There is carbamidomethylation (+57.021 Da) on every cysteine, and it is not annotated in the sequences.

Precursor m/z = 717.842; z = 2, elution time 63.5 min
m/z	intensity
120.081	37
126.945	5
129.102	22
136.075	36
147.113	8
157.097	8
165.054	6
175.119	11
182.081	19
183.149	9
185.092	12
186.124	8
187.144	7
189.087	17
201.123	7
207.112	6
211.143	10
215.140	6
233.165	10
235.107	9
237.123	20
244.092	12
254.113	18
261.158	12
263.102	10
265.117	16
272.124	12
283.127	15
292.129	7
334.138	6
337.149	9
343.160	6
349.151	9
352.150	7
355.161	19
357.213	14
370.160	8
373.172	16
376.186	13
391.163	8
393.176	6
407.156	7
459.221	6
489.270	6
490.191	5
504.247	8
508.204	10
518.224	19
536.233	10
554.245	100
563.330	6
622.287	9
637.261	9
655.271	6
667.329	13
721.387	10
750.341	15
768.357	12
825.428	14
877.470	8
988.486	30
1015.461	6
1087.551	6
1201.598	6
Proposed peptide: TYQDFLIPSSTY 99%
Modifications: none
Formula: C67H95N13O22
Taxon: Stylophora pistillata
Peptide ends: one end was not made by the enzyme
Residues the ladder does not order: T1-Y2, P8-S9
Marked peaks: 554.25 y5; 120.08 immonium F; 136.08 immonium Y; 237.12 a2; 182.08 y1; 254.11 int PSS-H2O; 189.09 int ST; 373.17 int PSST; 265.12 b2; 283.13 y2; 750.34 b6-H2O; 667.33 y6; 376.19 int DFL; 185.09 int PS; 768.36 b6; 244.09 int QD; 261.16 int FL; 272.12 int PSS; 508.20 b4; 211.14 int IP; 233.17 int FL-CO; 263.10 int DF; 536.23 y5-H2O; 183.15 int IP-CO; 235.11 int DF-CO; 637.26 b5-H2O; 370.16 y3; 157.10 int PS-CO; 504.25 int QDFL; 391.16 int QDF; 407.16 int YQD; 352.15 y3-H2O; 292.13 int YQ; 655.27 b5; 393.18 b3; 489.27 int DFLI; 490.19 b4-H2O

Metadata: Digestion: trypsin. How were the ions fragmented? By HCD.